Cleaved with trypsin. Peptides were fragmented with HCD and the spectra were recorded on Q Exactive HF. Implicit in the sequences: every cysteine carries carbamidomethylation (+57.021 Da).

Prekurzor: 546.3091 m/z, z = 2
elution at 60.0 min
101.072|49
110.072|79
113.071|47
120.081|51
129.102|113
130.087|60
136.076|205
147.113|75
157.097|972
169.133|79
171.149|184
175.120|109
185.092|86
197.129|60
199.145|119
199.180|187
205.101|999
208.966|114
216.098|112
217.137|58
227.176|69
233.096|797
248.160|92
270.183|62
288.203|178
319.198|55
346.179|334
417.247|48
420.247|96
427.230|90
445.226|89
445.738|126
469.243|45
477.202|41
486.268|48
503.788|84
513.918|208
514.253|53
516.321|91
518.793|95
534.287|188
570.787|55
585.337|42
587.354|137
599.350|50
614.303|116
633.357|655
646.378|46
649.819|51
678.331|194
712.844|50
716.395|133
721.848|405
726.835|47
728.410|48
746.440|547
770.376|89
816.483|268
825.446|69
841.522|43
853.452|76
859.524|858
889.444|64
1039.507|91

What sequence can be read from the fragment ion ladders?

The precursor has m/z 546.3091 and charge 2+, which gives a neutral mass of 1090.604 Da.

For the y series, read from the C-terminus and start from water plus a proton (19.018):
y1 147.113: +128.095 = K
y2 248.160: +101.047 = T
y3 319.198: +71.038 = A
y4 420.247: +101.049 = T
y5 534.287: +114.040 = N
y6 633.357: +99.070 = V
y7 746.440: +113.083 = L/I
y8 859.524: +113.084 = L/I
Last y ion to MH+: 232.09 = a gap that fits M + T (order open)

b ions: N-terminus first, starting mass one proton (1.007):
b2 233.096: +232.089 = a gap that fits M + T (order open)
b3 346.179: +113.083 = L/I

Result: (232.089 Da)LLVNTATK, incomplete where a mass is shown. L is written for L/I.

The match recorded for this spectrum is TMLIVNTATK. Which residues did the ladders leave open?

232.089 Da is TM, whose residues add up to 232.088.
Calculated mass 1090.606 Da; observed 1090.604 Da.

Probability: 0.99
Fragment ions: 205.10 is a2, 859.52 is y8, 233.10 is b2, 633.36 is y6, 746.44 is y7, 346.18 is b3, 534.29 is y5, 199.18 is internal LI-CO, 129.10 is y1-H2O, 216.10 is internal NT, 420.25 is y4, 248.16 is y2, 147.11 is y1, 227.18 is internal LI, 130.09 is y1-NH3, 319.20 is y3, 841.52 is y8-H2O